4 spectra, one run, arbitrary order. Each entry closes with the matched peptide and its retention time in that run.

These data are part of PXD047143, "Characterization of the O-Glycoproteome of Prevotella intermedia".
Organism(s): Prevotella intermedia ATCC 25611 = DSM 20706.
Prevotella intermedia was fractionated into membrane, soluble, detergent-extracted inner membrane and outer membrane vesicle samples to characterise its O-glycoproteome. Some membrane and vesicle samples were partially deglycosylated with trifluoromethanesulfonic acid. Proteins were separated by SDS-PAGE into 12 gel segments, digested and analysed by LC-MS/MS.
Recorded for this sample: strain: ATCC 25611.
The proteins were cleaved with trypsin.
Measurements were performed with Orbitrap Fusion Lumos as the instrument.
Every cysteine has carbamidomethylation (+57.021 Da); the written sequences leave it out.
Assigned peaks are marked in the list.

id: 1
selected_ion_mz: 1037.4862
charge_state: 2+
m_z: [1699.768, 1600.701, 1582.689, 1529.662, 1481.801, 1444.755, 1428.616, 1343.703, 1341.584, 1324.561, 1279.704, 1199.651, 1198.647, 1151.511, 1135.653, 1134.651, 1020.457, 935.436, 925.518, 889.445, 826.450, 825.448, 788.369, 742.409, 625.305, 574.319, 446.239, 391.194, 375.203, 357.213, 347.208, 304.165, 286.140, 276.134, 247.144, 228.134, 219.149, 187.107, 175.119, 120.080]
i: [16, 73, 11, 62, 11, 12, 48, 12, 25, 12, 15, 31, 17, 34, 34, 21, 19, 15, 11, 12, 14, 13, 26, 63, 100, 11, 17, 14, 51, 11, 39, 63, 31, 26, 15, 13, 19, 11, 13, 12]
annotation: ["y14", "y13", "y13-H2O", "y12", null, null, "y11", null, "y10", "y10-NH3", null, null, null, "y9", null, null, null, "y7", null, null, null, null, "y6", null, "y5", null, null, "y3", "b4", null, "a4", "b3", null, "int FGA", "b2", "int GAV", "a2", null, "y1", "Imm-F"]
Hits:
1. VFGAVATSW(+3.99)DTFYPHSER (confidence 0.90)
Retention time: 41.2 min

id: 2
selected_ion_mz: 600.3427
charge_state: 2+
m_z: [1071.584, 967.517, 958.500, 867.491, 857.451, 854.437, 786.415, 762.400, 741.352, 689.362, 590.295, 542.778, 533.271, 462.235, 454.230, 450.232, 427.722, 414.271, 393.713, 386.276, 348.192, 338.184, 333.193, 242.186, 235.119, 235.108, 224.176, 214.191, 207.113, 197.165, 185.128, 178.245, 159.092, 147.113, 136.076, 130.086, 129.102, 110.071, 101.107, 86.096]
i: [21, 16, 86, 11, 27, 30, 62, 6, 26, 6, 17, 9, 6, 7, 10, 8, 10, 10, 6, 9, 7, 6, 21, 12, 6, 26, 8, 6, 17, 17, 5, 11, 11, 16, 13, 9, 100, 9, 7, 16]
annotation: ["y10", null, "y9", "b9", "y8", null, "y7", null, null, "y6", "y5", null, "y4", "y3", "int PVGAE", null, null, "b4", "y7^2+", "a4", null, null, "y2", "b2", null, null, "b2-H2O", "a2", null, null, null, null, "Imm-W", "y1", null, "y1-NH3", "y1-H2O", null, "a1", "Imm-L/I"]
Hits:
1. KITAPVGAEWK (confidence 0.99)
Retention time: 26.8 min

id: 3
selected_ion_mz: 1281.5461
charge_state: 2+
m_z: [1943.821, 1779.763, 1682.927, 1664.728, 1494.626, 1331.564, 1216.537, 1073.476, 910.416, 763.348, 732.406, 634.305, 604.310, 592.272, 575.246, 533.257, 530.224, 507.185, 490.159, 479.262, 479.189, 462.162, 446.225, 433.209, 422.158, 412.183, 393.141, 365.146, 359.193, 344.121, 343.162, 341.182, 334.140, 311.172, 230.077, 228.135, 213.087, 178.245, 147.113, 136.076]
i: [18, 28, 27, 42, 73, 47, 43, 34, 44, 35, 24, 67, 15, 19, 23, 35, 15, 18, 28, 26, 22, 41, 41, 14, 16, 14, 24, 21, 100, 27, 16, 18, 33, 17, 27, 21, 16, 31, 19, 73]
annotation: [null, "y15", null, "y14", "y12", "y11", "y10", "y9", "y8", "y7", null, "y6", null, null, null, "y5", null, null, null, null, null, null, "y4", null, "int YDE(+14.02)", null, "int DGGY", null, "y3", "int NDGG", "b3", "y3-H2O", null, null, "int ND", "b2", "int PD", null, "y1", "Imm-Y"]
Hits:
1. INDGGYYDGLYDE(+14.02)YFETSSPDK (confidence 0.90)
Retention time: 49.8 min

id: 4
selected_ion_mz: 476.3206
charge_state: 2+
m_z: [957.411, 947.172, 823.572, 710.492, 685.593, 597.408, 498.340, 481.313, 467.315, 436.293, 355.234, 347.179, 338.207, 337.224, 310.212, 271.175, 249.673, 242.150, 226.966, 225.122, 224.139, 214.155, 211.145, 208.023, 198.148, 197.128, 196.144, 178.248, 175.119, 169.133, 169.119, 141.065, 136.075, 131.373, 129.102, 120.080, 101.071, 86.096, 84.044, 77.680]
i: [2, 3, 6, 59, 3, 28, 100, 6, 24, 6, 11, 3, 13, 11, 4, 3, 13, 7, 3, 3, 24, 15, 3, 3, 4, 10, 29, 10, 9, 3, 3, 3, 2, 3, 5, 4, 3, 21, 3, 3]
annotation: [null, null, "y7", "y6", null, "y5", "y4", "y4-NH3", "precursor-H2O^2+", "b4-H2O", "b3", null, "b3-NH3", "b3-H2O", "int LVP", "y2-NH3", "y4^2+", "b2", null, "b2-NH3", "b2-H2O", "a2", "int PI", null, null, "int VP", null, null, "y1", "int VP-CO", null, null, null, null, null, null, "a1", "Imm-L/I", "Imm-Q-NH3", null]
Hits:
1. QLLVPIIR (confidence 0.99)
Retention time: 48.5 min